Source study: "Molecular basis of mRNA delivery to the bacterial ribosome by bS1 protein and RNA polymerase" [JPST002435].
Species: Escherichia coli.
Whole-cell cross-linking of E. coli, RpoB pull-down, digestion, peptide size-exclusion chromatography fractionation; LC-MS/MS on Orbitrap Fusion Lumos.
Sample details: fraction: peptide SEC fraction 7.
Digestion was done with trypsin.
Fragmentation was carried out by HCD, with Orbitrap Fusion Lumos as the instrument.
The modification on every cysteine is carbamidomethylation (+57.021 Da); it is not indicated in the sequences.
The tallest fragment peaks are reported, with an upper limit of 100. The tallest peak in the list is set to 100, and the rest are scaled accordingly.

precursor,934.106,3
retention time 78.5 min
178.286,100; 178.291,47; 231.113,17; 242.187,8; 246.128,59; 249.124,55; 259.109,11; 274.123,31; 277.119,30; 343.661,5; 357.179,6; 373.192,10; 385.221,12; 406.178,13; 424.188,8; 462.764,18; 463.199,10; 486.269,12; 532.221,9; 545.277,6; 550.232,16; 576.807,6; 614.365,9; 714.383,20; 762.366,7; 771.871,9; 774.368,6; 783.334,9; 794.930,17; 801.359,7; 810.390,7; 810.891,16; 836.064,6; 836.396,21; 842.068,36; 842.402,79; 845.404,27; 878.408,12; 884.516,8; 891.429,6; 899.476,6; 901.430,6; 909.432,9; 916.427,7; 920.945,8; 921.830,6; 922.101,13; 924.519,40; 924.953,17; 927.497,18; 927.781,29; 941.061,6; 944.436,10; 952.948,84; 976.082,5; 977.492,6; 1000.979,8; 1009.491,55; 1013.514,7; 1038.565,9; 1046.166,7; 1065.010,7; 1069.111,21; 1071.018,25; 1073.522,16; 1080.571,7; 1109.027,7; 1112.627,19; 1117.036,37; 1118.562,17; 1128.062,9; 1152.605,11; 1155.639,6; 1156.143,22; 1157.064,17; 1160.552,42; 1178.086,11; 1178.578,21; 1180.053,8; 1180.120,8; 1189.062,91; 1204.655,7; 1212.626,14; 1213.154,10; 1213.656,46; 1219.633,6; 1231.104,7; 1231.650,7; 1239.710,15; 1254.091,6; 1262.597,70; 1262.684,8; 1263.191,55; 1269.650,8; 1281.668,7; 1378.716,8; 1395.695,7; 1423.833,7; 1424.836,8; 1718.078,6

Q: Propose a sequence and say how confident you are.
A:
  EFFGSSQLSQFM(+15.99)DQNNPLSEITHK, probability 99%

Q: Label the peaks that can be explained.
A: 249.124 [a2], 259.109 [b2-H2O], 277.119 [b2], 385.221 [y3], 406.178 [b3-H2O], 424.188 [b3], 462.764 [y8^2], 463.199 [b4-H2O], 550.232 [b5-H2O], 576.807 [y10^2], 714.383 [y6], 771.871 [y13^2], 783.334 [b7], 836.396 [y14-H2O^2], 842.068 [y22^3], 842.402 [y22^3 M+1], 845.404 [y14^2], 878.408 [b8-H2O], 909.432 [y15^2], 920.945 [y16-CH4SO^2], 924.519 [y8], 944.436 [y16-NH3^2], 952.948 [y16^2], 977.492 [y17-CH4SO^2], 1000.979 [y17-NH3^2], 1009.491 [y17^2], 1038.565 [y9], 1065.010 [y18-NH3^2], 1073.522 [y18^2], 1117.036 [y19^2], 1152.605 [y10], 1157.064 [y21-CH4SO^2], 1160.552 [y20^2], 1180.053 [y21-H2O^2], 1189.062 [y21^2], 1254.091 [y22-NH3^2], 1262.597 [y22^2], 1395.695 [y12]
Further peaks fit a co-eluting peptide: CIVDSSGEALSAALAIGNIELVKPNQK (3+), giving 274.123 [b2], 373.192 [b3], 486.269 [y4], 614.365 [y5], 1239.710 [y11], 1423.833 [y13]